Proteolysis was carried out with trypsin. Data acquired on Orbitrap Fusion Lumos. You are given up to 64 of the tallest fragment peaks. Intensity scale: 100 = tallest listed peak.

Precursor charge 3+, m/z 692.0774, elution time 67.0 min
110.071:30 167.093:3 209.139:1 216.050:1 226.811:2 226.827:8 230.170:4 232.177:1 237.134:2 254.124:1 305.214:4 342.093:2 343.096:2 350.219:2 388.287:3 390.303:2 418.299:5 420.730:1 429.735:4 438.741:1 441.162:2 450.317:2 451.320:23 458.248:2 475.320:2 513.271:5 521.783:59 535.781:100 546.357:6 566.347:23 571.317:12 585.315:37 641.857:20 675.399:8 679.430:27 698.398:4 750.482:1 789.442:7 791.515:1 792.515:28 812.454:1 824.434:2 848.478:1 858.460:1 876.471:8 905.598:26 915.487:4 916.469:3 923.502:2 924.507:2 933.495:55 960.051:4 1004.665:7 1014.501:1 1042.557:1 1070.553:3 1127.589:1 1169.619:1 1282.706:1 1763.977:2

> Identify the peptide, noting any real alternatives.
[+304.2071]-IGAENSGHVILLDK[+304.2071]
ID confidence: 99%
Other possibilities: none close

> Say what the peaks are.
{"y1 +K[+304.2071]": 451.32, "y2 +D": 566.35, "y3 +L": 679.43, "y4 +L": 792.52, "y5 +I": 905.60, "y6 +V": 1004.67, "b1 +[+304.2071]-I": 418.30, "b2 +G": 475.32, "b3 +A": 546.36, "b4 +E": 675.40, "b5 +N": 789.44, "b6 +S": 876.47, "b7 +G": 933.50, "b8 +H": 1070.55, "b8²⁺": 535.78, "b9 +V": 1169.62, "b9²⁺": 585.32, "b10 +I": 1282.71, "b10²⁺": 641.86, "b11²⁺ +L": 698.40, "b13²⁺ +LD": 812.45, "b6-H2O": 858.46, "b7-H2O": 915.49, "b7-NH3": 916.47, "a1": 390.30, "a6": 848.48, "a8": 1042.56, "int HV-CO": 209.14, "int HV": 237.13, "int HVI": 350.22, "immonium H": 110.07, "tag ion": 305.21}

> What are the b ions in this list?
b1, b2, b3, b4, b5, b6, b7, b8, b9, b10, b11 and b13.

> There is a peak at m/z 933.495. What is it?
The identity of the m/z 933.495 peak is b7: the first 7 residues (IGAENSG), charge 1+.

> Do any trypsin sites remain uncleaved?
No, none.